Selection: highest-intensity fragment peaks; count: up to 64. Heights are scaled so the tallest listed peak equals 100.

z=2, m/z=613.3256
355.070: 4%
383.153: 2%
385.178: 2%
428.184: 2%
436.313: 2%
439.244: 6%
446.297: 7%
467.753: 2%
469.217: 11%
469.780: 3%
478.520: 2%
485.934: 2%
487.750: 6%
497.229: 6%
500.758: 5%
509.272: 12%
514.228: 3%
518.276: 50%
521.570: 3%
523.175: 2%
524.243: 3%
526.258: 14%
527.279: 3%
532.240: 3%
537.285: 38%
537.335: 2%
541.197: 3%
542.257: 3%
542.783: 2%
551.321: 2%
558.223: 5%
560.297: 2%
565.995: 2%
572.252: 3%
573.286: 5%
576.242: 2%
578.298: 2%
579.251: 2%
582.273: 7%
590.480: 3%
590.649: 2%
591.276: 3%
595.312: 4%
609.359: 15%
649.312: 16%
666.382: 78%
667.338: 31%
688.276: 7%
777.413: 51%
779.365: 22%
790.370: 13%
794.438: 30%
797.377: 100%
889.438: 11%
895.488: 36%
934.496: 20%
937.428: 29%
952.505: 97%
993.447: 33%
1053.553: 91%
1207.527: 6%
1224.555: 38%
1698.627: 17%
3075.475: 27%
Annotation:
ion	m/z
y4	446.297
y5	609.359
y6	666.382
y7	794.438
y8	895.488
y9	952.505
y10	1053.553
y10^2	527.279
y7-17	777.413
y8-18^2	439.244
y9-18	934.496
y9-18^2	467.753
y10-18^2	518.276
b6-18	542.257
Best hit: ATTGTQGYTVVK [0.99]
Molecular formula: C53H88N14O19 | Precursor error: +1.3 ppm | Intensity explained: 48% | Bond coverage: 7 of 11 | Protein match: Precursor of the S-layer proteins (slpA, Q183M8) | Location: 25-36 | Peptide ends: one end was not made by the enzyme | Residues whose order the peaks leave open: A1-T2, T9-K12

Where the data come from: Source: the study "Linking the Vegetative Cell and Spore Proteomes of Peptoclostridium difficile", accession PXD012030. Sample origin: Clostridioides difficile 630. The study compares the proteomes of Peptoclostridium difficile vegetative cells and spores. 15N-labelled vegetative cells are mixed with unlabelled spores for relative quantification of proteins shared or specific to each cell form. Experimental condition: strain: 630; method: 15N metabolic labelling; ZIC-HILIC fractionation; nanoLC FT-ICR MS/MS. The peptides result from digestion with trypsin.